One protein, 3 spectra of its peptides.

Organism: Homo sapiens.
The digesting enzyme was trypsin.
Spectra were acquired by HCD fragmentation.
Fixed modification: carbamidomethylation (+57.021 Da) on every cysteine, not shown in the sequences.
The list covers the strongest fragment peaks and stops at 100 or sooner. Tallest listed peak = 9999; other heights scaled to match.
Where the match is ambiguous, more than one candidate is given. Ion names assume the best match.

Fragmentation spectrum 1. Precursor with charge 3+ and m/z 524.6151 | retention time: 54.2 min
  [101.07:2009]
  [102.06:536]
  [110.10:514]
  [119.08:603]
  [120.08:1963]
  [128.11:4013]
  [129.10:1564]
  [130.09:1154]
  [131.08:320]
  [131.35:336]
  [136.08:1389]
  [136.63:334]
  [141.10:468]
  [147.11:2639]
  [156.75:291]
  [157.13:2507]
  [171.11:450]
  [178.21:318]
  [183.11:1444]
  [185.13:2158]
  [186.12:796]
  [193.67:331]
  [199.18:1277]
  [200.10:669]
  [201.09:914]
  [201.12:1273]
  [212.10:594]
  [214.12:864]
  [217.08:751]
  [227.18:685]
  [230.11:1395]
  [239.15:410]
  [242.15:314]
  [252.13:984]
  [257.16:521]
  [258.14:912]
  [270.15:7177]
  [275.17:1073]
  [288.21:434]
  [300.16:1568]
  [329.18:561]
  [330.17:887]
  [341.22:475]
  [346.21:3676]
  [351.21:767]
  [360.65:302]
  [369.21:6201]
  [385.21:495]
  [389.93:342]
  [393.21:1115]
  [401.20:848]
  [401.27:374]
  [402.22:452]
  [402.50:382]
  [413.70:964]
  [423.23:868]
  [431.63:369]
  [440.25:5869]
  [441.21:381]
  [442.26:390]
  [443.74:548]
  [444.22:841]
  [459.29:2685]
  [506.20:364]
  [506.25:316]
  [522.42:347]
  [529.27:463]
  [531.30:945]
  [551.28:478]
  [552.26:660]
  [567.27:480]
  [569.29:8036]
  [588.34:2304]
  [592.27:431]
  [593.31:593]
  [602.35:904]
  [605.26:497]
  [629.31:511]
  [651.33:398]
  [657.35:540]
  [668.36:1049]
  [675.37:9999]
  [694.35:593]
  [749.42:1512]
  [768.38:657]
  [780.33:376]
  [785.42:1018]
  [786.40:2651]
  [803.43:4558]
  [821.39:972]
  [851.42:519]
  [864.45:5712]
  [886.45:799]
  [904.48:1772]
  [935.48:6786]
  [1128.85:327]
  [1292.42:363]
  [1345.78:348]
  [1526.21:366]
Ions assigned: {"y1 +K": 147.11, "y2 +Q": 275.17, "y3 +A": 346.21, "y4 +I": 459.29, "y5 +E": 588.34, "y6 +S": 675.37, "y7 +Q": 803.43, "y7++": 402.22, "y8 +T": 904.48, "b2 +(+42.01)-LN": 270.15, "b3 +V": 369.21, "b4 +A": 440.25, "b5 +E": 569.29, "b6 +V": 668.36, "y1-H2O": 129.10, "y1-NH3": 130.09, "y2-H2O": 257.16, "y2-NH3": 258.14, "y3-NH3": 329.18, "y4-NH3": 442.26, "y6-H2O": 657.35, "y7-H2O": 785.42, "y7-NH3": 786.40, "y7-H2O++": 393.21, "y8-NH3++": 444.22, "y11-H2O++": 593.31, "b2-H2O": 252.13, "b3-H2O": 351.21, "b4-NH3": 423.23, "b5-H2O": 551.28, "b5-NH3": 552.26, "a1": 128.11, "a2": 242.15, "a3": 341.22, "internal IA-CO": 157.13, "internal VA": 171.11, "internal VT-H2O": 183.11, "internal IA": 185.13, "internal NV-CO": 186.12, "internal AQ": 200.10, "internal AE": 201.09, "internal VT": 201.12, "internal TQ-H2O": 212.10, "internal NV": 214.12, "internal SE": 217.08, "internal TQ": 230.11, "internal VAE": 300.16, "internal EVT": 330.17, "internal AEVT": 401.20, "immonium Q": 101.07, "immonium E": 102.06}
Candidates, best first:
1. (+42.01)-LNVAEVTQSEIAQK, probability 99%

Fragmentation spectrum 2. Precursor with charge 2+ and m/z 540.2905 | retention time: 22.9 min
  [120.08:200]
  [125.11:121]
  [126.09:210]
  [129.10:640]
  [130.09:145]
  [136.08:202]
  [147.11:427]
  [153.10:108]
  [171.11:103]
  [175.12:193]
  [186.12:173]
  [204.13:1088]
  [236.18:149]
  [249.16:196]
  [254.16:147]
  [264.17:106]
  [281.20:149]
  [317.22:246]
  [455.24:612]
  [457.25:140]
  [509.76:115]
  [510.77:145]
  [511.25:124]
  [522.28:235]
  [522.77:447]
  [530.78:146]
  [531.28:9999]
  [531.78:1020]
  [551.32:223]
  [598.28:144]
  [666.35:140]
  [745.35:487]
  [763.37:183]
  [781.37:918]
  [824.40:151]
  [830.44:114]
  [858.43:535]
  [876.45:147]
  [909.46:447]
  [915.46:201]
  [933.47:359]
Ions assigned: {"y1 +K": 147.11, "y2 +G": 204.13, "y3 +L": 317.22, "y5 +SF": 551.32, "y6 +D": 666.35, "y7 +D": 781.37, "y8 +K": 909.46, "y8++": 455.24, "b1 +(+42.01)-K": 171.11, "b6": 763.37, "b7 +L": 876.45, "b8 +G": 933.47, "y1-H2O": 129.10, "y1-NH3": 130.09, "y2-H2O": 186.12, "b2-H2O": 281.20, "b4-H2O": 511.25, "b5-H2O": 598.28, "b6-H2O": 745.35, "b7-H2O": 858.43, "b8-H2O": 915.46, "parent-H2O++": 531.28, "parent-NH3++": 531.78, "immonium F": 120.08}
Candidates, best first:
1. (+42.01)-KKDDSFLGK, probability 99%

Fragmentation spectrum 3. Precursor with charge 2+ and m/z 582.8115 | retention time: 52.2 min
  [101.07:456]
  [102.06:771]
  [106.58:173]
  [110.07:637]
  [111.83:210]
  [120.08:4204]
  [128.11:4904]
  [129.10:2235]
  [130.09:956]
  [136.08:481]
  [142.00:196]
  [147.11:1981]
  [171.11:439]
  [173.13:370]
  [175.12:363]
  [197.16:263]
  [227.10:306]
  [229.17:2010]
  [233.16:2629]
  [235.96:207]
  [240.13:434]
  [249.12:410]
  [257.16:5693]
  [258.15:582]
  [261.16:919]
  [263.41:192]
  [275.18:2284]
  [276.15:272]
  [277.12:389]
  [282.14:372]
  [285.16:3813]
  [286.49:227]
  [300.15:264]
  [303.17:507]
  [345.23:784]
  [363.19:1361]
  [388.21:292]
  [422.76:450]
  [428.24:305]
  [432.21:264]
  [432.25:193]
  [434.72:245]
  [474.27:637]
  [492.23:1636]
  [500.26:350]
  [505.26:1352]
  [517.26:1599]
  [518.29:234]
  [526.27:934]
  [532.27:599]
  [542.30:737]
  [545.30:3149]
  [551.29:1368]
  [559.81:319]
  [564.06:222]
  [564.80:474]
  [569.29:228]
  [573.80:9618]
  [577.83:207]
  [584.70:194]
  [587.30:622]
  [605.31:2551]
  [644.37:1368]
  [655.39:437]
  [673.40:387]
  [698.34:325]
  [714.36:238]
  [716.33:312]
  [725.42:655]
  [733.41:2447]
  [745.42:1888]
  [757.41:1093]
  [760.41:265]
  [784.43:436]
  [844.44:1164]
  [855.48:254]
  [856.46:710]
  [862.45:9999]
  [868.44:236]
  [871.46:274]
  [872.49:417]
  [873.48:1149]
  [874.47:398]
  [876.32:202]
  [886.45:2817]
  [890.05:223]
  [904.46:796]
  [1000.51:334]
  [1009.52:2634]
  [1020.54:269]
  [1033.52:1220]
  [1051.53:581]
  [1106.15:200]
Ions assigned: {"y1 +K": 147.11, "y2 +E": 276.15, "y3 +S": 363.19, "y4 +E": 492.23, "y5 +L": 605.31, "y6 +K": 733.41, "y7 +E": 862.45, "y8 +F": 1009.52, "y8++": 505.26, "b2 +(+42.01)-LF": 303.17, "b3 +E": 432.21, "y1-H2O": 129.10, "y1-NH3": 130.09, "y2-H2O": 258.15, "y5-H2O": 587.30, "y7-H2O": 844.44, "b2-H2O": 285.16, "b4-H2O": 542.30, "b5-H2O": 655.39, "b7-H2O": 871.46, "a1": 128.11, "a2": 275.18, "parent-H2O++": 573.80, "internal FE-CO": 249.12, "internal FE": 277.12, "internal FEKL": 518.29, "immonium E": 102.06, "immonium F": 120.08}
Candidates, best first:
1. (+42.01)-LFEKLESEK, probability 99%

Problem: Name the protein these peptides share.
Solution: Alpha-parvin (PARVA, Q9NVD7).

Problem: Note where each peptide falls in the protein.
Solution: KKDDSFLGK (24-32), LFEKLESEK (132-140), LNVAEVTQSEIAQK (141-154).

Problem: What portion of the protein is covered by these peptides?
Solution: The sequence coverage is 32 of 372 residues, equal to 9%.